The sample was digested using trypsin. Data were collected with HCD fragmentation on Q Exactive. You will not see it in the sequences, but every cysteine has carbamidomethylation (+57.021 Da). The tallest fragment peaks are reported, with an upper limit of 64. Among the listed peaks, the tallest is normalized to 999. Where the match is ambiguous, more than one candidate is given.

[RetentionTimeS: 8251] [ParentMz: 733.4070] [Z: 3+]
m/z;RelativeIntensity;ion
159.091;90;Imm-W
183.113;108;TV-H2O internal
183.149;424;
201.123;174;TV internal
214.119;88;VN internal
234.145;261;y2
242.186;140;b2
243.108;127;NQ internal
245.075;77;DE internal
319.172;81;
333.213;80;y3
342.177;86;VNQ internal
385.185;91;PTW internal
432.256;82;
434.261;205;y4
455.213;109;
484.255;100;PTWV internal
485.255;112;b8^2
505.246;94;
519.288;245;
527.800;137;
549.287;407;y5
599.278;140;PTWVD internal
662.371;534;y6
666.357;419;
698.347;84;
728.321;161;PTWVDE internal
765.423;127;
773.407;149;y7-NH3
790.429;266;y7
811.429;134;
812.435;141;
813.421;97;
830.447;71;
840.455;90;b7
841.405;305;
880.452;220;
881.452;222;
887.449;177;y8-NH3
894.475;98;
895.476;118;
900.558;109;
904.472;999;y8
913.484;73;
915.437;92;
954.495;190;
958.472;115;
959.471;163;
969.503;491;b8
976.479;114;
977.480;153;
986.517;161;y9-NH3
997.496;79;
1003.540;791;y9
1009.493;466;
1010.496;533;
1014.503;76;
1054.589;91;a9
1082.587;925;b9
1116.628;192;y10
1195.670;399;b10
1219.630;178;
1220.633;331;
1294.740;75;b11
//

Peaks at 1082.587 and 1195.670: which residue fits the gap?
For a gap of 113.083, the match is leucine or isoleucine (L/I), with residue mass 113.084.

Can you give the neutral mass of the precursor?
2197.199 Da, i.e. (m/z − 1.00728) × 3.

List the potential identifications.
IKPTWVDELIVNQIDTVSK, probability 0.99